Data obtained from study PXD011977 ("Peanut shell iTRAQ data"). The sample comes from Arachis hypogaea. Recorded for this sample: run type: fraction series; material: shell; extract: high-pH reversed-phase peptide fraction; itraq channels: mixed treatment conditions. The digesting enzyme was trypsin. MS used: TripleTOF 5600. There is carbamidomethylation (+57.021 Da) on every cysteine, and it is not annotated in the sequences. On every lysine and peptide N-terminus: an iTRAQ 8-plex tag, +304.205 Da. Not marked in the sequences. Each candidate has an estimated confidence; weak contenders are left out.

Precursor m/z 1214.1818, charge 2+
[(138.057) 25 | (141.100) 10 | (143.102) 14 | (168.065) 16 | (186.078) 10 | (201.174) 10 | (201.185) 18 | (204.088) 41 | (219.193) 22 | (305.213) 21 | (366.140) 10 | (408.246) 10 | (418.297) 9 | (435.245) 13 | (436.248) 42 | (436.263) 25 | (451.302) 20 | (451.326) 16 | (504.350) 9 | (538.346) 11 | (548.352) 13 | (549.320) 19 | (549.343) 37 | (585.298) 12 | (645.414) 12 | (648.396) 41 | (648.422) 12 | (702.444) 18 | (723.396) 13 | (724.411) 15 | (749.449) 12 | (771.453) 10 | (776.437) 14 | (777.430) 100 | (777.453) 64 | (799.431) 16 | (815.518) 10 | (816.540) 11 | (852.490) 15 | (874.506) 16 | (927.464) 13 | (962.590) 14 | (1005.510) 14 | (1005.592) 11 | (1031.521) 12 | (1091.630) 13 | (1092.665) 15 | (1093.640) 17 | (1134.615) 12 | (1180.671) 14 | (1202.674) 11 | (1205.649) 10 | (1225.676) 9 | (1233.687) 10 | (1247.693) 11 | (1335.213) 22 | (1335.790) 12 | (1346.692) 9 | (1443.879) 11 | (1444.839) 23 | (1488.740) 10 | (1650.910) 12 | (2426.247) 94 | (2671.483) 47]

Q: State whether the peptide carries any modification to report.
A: No, none.

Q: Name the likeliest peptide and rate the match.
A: MLVEPPYINTIQWSK
Confidence: very strong

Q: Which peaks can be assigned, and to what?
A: 305.213 [tag ion], 408.246 [a_1], 436.248 [b_1], 451.326 [y_1], 538.346 [y_2], 549.343 [b_2], 585.298 [int PPYIN], 648.396 [b_3], 724.411 [y_3], 749.449 [a_4], 777.430 [y_10^2], 777.453 [b_4], 852.490 [y_4], 874.506 [b_5], 1134.615 [b_7], 1180.671 [y_7], 1205.649 [parent-NH3^2], 1247.693 [b_8], 1650.910 [y_11]

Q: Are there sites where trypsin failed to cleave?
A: Missed sites: 0.

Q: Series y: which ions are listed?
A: y1, y2, y3, y4, y7, y10 and y11.

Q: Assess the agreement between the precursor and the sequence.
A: The theoretical value, m/z 1214.1819, yields a relative error of -0.1 ppm.

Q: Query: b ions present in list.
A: b1, b2, b3, b4, b5, b7 and b8.